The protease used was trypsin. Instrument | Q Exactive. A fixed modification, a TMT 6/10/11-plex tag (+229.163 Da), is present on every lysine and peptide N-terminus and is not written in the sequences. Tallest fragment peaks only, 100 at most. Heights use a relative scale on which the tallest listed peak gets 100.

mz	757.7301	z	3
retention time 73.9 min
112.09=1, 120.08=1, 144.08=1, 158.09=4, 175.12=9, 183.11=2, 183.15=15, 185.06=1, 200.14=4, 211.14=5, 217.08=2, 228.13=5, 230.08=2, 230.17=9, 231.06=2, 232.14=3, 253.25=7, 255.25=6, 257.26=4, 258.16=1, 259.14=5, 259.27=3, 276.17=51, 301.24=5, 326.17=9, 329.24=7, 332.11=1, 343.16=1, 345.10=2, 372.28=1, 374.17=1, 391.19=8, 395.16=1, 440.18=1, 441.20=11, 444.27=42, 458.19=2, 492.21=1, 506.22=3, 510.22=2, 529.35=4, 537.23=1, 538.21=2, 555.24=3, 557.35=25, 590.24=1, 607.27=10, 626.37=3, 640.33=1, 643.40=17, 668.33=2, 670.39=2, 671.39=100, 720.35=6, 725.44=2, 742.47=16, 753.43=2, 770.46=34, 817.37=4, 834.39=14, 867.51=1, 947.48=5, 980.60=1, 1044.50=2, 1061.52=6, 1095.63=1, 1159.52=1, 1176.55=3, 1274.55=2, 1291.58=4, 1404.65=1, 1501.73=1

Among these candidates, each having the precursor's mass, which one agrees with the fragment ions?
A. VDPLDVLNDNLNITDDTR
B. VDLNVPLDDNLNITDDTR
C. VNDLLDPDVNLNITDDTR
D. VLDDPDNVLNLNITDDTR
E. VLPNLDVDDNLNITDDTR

Which one? B, VDLNVPLDDNLNITDDTR. b and y ion matches: 13 for A, 21 for B, 11 for C, 11 for D and 14 for E.

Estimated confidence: almost certain
Marked peaks:
112.09	R-NH3 immonium
158.09	y1-NH3
175.12	y1
183.15	internal PL-CO
200.14	internal LN-CO
211.14	internal PL
217.08	internal TD
228.13	internal LN
230.08	internal DN
230.17	whole tag
231.06	internal DD
258.16	y2-H2O
259.14	y2-NH3
276.17	y2
301.24	a1
326.17	internal PLD
329.24	b1
332.11	internal TDD
343.16	internal DLN
345.10	internal DDN
374.17	y3-NH3
391.19	y3
441.20	internal PLDD
444.27	b2
458.19	internal LDDN
506.22	y4
529.35	a3
555.24	internal PLDDN
557.35	b3
590.24	y5-NH3
607.27	y5
643.40	a4
671.39	b4
720.35	y6
742.47	a5
753.43	b5-NH3
770.46	b5
817.37	y7-NH3
834.39	y7
867.51	b6
947.48	y8
980.60	b7
1044.50	y9-NH3
1061.52	y9
1095.63	b8
1159.52	y10-NH3
1176.55	y10
1274.55	y11-NH3
1291.58	y11
1404.65	y12
1501.73	y13